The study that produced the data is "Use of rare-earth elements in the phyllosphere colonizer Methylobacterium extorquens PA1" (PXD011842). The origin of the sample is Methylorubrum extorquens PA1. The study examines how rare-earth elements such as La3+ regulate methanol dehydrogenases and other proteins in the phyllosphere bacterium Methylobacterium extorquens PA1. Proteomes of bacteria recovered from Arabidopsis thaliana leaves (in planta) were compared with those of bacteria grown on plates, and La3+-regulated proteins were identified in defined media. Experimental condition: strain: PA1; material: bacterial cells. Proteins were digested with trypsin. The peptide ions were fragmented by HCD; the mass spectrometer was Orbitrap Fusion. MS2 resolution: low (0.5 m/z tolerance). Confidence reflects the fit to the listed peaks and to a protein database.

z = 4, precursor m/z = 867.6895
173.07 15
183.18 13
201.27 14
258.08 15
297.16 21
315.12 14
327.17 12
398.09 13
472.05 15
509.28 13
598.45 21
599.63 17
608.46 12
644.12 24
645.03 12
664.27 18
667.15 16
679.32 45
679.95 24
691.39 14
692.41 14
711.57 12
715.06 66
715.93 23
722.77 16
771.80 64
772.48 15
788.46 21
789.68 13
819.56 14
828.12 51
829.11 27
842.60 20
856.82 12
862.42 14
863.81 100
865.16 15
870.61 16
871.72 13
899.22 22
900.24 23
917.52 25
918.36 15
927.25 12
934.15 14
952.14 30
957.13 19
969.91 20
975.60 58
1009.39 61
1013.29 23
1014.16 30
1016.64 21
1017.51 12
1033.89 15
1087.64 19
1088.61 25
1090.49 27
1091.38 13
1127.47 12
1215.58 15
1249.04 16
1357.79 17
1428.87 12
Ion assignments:
mz,ion
788.46,y6
917.52,y7 +E
1016.64,y8 +V
1087.64,y9 +A
644.12,y11++ +AQ
1357.79,y12 +A
679.32,y12++
1428.87,y13 +A
715.06,y13++
771.80,y14++ +L
863.81,y16++ +AL
899.22,y17++ +A
1013.29,y19++ +LD
1249.04,y23++
856.82,y24+++ +A
975.60,y28+++
201.27,b2 +EA
315.12,b3 +N
183.18,b2-H2O
297.16,b3-H2O
173.07,a2
608.46,b12++ or y10++
828.12,y15++ or b16-NH3++
1127.47,y21++ or b23++
1215.58,y10 or b12
918.36,y7 13C
1017.51,y8 13C
Peptide call: EANETAGEVADKEVLDAALLAAAQAVEHYEIAR
Estimated confidence: confident
Runners-up: nothing close
Mods: none | Theoretical neutral mass: 3466.7216 Da | Matched intensity: 52% | Bond coverage: 16 of 32 | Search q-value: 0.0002 | Organism: Methylorubrum extorquens | Observed mass: 3466.729 Da